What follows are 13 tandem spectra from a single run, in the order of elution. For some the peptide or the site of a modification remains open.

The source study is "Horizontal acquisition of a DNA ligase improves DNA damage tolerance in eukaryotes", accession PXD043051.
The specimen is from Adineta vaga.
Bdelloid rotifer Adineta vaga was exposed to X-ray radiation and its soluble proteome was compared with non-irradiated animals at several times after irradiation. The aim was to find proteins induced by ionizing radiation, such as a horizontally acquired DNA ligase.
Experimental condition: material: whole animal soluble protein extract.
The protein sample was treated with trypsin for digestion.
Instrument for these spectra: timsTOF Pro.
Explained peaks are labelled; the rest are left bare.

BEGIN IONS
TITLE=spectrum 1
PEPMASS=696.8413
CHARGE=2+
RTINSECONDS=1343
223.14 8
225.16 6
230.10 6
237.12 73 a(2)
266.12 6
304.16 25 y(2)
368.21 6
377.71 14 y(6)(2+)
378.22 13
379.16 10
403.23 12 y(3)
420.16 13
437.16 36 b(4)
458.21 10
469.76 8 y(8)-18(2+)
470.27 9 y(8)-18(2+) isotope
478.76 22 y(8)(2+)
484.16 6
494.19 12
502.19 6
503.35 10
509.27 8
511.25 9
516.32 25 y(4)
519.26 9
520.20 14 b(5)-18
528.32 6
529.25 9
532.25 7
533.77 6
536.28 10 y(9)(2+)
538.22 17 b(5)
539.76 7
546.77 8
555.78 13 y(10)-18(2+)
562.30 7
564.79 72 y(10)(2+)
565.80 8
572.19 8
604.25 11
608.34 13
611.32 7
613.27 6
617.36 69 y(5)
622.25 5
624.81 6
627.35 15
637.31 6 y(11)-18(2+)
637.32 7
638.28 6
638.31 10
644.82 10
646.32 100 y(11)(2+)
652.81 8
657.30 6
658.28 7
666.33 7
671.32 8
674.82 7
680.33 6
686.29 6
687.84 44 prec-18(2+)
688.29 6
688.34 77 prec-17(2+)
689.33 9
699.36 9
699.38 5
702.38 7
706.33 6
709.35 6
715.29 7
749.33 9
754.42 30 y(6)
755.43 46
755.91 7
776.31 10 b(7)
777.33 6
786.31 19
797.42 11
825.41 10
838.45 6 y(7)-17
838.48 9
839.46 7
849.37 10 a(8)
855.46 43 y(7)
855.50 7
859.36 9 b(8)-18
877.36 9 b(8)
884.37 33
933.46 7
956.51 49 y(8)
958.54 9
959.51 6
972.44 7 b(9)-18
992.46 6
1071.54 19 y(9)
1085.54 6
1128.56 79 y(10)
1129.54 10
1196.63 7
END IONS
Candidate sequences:
  TYGDTTHTLVER	near certain

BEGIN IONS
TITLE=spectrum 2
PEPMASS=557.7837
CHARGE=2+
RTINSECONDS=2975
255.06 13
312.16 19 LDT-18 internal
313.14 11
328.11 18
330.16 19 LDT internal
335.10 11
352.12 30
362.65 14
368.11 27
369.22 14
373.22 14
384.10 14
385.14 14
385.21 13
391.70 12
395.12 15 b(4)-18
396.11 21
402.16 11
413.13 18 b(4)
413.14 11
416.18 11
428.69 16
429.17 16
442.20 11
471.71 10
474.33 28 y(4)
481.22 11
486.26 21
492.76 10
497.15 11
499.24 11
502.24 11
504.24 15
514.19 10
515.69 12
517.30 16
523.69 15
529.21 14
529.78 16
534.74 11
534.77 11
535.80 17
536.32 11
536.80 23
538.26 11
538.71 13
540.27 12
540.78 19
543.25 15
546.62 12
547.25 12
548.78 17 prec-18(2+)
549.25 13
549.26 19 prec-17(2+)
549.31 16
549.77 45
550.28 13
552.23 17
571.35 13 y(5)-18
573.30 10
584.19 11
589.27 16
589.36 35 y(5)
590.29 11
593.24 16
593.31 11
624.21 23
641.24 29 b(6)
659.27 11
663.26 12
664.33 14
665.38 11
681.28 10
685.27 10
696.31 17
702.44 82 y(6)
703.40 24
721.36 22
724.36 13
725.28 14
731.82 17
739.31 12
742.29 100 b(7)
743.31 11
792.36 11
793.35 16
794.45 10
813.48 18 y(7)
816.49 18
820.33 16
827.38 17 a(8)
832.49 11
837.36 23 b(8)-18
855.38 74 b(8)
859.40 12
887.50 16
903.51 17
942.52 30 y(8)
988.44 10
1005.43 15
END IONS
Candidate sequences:
  GDEE[Dehydrated]LDTLIK	toss-up
  GDE[Dehydrated]ELDTLIK	long shot
  GD[Dehydrated]EELDTLIK	long shot
Too few site-determining ions to place the modification firmly.

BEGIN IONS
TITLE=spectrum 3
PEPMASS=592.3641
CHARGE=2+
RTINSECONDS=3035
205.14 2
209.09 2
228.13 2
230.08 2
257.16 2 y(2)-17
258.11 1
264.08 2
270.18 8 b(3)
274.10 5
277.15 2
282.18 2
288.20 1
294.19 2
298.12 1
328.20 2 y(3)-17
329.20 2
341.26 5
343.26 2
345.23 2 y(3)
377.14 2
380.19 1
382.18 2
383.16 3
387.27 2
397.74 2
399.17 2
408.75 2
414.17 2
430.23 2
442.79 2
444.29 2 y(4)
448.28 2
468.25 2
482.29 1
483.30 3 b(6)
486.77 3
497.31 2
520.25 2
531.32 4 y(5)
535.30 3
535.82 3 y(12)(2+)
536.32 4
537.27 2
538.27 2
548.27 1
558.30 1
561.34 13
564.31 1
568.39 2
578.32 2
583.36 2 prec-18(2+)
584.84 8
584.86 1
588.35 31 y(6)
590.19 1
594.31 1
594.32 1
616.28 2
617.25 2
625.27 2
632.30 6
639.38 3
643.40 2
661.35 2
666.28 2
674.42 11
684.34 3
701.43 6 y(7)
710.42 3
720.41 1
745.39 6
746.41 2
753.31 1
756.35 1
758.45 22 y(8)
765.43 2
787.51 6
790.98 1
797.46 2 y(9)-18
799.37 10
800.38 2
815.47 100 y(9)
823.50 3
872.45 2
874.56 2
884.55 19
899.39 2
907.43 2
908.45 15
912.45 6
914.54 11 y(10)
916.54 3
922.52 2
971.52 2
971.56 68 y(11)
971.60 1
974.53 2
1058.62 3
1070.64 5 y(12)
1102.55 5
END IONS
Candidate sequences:
  IVGVGGLGSVAVR	near certain

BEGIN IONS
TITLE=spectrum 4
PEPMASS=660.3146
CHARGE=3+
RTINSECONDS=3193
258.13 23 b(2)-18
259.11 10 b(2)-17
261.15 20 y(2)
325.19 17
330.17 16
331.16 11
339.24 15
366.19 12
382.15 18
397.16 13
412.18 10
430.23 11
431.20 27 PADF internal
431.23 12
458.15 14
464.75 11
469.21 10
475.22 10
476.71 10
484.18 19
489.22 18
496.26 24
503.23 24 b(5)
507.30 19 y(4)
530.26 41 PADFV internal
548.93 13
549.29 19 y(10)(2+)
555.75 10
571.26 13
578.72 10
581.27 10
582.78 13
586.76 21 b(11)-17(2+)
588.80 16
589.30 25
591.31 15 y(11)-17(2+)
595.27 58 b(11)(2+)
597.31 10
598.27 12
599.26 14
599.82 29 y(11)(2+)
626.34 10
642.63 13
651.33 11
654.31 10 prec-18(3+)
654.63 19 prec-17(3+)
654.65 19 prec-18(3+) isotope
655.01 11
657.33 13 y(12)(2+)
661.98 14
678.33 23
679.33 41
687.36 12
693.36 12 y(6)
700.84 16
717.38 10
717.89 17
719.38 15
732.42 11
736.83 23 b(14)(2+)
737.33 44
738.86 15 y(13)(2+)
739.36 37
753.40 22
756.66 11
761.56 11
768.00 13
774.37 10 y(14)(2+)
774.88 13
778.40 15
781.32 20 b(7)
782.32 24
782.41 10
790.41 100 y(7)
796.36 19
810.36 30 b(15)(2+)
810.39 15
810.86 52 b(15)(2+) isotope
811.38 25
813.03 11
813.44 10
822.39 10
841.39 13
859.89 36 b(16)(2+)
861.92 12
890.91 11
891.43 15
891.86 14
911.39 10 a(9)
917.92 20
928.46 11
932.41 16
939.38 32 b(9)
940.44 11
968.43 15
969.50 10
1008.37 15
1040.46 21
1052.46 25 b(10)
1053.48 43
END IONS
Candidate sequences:
  QFS[Dehydrated]SAYDTGLHPADFVNK	toss-up
  QFSS[Dehydrated]AYDTGLHPADFVNK	toss-up
Too few site-determining ions to place the modification firmly.

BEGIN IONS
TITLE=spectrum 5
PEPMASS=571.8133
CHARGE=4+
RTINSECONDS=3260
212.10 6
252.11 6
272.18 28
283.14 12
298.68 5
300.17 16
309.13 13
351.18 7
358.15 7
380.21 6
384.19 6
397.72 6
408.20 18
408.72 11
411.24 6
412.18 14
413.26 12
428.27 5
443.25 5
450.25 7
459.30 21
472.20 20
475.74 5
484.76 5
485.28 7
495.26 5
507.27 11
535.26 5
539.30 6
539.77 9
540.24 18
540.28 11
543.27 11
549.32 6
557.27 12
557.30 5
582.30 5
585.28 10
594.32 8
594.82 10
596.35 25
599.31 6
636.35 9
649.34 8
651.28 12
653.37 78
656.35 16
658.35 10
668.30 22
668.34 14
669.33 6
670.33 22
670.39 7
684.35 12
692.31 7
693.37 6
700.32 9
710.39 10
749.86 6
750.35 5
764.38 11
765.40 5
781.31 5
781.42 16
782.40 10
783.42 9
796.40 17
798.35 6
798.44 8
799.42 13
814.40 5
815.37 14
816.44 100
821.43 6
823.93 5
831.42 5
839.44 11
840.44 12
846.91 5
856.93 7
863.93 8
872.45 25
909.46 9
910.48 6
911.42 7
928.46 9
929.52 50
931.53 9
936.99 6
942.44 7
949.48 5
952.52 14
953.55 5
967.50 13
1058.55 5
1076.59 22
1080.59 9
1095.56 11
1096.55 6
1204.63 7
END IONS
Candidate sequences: no peptide assigned

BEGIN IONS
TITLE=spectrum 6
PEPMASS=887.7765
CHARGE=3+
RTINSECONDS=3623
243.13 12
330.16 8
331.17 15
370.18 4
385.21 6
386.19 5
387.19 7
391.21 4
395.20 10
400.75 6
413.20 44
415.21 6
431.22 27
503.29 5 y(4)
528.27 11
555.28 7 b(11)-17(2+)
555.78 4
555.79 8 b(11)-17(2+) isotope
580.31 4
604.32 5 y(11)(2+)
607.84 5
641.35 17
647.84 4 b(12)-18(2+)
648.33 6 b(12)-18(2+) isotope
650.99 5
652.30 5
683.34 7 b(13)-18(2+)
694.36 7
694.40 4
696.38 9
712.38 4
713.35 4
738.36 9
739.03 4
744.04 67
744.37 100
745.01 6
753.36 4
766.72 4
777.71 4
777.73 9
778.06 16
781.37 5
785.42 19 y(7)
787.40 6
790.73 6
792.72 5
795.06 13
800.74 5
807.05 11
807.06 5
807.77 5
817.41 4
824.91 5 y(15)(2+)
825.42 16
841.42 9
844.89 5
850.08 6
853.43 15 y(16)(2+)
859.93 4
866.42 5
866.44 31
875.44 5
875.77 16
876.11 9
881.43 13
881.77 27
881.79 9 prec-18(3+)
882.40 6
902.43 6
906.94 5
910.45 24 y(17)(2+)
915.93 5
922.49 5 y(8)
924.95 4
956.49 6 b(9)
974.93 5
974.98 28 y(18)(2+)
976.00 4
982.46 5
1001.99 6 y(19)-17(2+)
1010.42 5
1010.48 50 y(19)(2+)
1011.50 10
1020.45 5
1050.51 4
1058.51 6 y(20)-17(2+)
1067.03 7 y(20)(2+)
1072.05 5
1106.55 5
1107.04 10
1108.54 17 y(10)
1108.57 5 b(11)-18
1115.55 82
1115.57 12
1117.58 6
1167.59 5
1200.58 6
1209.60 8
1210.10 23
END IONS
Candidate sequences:
  KESALIAENGP[Oxidation]WAAVGEHPNAITNR	long shot
  KESALIAENGPW[Oxidation]AAVGEHPNAITNR	long shot
Too few site-determining ions to place the modification firmly.

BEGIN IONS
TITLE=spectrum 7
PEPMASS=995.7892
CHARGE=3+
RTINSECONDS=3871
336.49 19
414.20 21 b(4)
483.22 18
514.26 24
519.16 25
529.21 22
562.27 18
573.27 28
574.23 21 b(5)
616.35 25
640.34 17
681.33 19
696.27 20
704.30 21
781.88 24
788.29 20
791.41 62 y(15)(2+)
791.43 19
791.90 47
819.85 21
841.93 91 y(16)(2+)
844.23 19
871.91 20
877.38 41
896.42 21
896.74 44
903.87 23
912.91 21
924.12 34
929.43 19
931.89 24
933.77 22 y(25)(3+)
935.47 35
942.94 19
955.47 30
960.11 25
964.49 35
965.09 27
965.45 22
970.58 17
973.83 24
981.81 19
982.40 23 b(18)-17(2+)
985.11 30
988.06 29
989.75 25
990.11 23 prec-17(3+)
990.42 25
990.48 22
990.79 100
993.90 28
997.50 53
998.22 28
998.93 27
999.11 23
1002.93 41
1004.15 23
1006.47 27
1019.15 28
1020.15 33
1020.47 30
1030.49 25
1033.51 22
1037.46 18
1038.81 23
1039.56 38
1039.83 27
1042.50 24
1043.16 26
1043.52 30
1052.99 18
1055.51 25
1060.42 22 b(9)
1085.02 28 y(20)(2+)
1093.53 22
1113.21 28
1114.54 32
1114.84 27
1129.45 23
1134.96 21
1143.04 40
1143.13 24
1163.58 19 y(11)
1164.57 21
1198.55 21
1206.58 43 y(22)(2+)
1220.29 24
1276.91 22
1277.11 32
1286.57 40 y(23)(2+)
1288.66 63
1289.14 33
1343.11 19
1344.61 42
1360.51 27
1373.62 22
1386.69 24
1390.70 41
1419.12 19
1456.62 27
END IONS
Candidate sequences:
  ADINC[Carbamidomethyl]QDNEGWTPLHAASSC[Carbamidomethyl]GNLDIVK	likely

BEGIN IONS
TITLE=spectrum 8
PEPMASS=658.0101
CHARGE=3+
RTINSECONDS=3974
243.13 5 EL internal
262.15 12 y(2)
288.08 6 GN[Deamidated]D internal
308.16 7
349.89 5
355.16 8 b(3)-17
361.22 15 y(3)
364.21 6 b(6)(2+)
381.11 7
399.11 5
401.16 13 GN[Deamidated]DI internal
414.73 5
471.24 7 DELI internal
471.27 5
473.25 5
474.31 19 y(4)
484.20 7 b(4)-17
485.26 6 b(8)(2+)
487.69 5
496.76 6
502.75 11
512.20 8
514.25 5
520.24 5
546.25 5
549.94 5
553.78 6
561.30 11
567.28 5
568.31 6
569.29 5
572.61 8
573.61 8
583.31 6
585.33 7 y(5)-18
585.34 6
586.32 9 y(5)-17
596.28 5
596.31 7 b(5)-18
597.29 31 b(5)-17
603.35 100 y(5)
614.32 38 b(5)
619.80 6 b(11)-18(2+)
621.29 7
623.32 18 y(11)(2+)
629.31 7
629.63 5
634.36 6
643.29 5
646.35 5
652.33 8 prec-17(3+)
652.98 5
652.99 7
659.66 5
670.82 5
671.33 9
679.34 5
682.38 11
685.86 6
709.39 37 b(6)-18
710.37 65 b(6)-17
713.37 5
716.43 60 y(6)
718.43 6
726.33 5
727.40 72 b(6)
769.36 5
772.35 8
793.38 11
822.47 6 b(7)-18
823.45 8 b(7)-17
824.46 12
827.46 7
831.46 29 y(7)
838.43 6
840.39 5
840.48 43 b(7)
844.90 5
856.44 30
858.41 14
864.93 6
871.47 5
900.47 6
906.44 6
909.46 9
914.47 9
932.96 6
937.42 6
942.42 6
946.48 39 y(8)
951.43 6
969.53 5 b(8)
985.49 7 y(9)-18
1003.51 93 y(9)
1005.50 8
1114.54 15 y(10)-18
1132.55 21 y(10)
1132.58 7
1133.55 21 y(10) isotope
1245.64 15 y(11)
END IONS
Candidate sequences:
  QKDELILEGN[Deamidated]DIELVSR	near certain

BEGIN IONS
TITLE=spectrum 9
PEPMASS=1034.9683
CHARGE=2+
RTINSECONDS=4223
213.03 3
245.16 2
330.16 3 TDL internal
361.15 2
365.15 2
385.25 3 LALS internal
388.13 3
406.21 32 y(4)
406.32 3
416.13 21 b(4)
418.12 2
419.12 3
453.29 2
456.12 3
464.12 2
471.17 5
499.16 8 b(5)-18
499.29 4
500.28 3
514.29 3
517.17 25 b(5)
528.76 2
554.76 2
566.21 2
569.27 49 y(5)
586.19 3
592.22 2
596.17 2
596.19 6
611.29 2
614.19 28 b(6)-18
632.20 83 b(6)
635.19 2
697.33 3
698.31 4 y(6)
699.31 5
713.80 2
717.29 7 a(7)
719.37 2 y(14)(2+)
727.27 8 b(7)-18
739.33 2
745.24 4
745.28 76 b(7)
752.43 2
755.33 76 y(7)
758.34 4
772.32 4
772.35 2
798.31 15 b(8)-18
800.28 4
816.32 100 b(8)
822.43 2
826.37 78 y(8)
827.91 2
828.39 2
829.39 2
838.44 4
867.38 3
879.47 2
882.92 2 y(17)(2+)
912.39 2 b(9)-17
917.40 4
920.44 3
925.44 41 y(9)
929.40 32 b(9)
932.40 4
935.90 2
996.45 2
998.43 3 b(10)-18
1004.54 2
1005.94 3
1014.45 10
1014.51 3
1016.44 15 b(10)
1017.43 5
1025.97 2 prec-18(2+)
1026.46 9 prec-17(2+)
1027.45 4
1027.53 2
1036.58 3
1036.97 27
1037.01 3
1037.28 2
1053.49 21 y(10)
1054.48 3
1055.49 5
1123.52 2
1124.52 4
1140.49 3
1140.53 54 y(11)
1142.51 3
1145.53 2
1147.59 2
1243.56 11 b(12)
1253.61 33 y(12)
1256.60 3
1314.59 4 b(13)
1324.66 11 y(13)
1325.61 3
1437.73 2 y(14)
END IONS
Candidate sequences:
  C[Carbamidomethyl]SGQ[Ammonia-loss]TDLALSQVAGEYGSSR	likely

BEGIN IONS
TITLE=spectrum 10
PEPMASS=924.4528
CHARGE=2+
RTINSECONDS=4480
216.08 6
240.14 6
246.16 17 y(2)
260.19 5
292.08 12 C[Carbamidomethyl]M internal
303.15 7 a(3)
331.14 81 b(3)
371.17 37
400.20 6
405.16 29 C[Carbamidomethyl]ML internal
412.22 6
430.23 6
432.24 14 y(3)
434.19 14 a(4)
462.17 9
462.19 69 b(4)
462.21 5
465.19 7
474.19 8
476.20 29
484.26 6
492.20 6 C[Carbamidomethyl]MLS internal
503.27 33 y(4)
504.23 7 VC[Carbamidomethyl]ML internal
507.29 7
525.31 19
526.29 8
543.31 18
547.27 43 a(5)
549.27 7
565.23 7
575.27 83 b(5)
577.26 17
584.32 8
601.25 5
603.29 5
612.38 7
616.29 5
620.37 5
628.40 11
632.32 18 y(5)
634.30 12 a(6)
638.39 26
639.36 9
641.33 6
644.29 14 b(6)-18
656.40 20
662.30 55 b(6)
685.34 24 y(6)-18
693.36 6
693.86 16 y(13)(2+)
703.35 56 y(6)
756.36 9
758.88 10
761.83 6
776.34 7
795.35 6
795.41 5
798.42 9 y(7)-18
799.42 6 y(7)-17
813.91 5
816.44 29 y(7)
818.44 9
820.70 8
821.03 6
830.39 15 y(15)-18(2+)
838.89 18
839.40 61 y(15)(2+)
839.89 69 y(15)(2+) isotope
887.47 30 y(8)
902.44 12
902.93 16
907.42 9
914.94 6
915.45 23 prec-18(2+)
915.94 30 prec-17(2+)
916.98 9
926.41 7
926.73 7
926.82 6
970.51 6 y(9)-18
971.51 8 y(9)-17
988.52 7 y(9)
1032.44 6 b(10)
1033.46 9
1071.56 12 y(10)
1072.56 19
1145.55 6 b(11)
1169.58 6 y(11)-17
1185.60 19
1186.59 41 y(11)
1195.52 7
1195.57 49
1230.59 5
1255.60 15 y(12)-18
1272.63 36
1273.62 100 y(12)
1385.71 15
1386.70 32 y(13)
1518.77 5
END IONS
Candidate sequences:
  AVC[Carbamidomethyl]MLSDT[Dehydrated]TAIAEAWAR	toss-up
  AVC[Carbamidomethyl]MLSDTT[Dehydrated]AIAEAWAR	long shot
  AVC[Carbamidomethyl]MLSD[Dehydrated]TTAIAEAWAR	long shot
Too few site-determining ions to place the modification firmly.

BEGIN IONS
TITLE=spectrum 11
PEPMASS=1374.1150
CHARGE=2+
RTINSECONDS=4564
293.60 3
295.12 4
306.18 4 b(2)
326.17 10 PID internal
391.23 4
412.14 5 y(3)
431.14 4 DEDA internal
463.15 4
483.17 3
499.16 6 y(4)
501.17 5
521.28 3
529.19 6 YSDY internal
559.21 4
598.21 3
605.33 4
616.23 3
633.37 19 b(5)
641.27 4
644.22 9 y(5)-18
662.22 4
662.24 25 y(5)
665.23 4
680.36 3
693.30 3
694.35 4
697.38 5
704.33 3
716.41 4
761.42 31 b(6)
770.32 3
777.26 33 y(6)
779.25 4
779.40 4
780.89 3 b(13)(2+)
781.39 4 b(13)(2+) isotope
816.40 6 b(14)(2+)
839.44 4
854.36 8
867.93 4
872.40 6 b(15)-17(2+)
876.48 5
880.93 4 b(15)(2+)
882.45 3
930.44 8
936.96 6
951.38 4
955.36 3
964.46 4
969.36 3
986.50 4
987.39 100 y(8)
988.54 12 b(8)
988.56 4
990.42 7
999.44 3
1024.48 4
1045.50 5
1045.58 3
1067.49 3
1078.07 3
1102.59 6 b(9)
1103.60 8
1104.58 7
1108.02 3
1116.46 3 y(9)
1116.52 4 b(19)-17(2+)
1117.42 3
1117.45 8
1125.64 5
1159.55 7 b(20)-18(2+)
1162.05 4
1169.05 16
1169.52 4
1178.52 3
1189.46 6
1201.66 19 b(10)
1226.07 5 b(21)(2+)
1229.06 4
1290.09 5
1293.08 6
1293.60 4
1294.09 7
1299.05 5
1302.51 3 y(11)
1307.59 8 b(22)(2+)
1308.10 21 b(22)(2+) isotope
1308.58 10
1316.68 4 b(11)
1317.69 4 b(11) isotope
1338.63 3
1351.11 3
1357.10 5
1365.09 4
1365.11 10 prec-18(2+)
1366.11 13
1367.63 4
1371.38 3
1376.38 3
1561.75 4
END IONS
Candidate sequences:
  YK[Methyl]VDLQNLNVDEDAEPIDYSDYD	toss-up
  YKVD[Methyl]LQNLNVDEDAEPIDYSDYD	long shot
Too few site-determining ions to place the modification firmly.

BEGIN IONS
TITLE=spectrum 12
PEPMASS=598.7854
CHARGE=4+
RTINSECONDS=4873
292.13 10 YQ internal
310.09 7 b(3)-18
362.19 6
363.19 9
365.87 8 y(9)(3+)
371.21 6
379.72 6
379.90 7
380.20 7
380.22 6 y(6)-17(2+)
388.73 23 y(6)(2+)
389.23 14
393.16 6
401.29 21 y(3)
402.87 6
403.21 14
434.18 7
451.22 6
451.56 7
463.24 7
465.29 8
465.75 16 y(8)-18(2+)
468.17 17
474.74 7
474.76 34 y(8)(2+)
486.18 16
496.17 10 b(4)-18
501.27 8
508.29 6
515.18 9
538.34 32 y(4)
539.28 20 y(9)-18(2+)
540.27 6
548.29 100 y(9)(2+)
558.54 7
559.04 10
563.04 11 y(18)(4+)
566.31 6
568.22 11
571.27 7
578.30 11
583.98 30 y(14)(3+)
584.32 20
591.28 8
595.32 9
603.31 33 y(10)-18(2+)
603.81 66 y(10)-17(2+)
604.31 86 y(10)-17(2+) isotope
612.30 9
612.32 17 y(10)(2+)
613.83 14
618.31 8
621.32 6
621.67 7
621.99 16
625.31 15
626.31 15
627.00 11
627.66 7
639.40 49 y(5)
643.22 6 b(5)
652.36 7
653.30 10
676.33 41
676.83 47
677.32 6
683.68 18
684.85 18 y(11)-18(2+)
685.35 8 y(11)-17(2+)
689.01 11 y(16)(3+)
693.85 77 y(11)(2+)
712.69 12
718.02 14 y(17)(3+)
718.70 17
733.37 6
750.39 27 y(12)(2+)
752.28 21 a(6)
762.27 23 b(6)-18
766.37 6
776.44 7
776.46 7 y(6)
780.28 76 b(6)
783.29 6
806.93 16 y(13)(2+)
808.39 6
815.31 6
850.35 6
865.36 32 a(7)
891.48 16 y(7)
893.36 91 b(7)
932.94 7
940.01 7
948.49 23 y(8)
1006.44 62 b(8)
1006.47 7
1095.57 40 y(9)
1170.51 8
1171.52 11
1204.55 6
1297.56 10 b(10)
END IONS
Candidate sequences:
  C[Pyro-carbamidomethyl]PSWEHIIYQFGDHTHLIR	likely

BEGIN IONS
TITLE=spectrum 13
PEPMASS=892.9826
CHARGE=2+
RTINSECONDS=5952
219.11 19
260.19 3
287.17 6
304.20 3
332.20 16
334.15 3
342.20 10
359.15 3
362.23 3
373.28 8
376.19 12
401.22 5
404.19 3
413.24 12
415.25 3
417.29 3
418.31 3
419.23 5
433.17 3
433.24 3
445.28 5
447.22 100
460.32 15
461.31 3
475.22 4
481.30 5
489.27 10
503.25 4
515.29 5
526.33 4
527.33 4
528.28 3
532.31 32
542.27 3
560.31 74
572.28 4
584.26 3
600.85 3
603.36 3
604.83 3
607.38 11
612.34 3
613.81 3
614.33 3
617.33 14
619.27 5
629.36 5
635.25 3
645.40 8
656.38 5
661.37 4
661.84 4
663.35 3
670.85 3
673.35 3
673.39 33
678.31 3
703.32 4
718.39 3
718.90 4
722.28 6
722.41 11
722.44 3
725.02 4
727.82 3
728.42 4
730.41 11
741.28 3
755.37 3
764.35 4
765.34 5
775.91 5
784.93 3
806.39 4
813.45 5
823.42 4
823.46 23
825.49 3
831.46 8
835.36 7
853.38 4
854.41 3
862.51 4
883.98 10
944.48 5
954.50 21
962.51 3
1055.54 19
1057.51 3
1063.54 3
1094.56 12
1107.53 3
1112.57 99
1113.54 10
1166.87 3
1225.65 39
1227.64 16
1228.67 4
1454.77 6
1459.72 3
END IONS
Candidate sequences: unidentified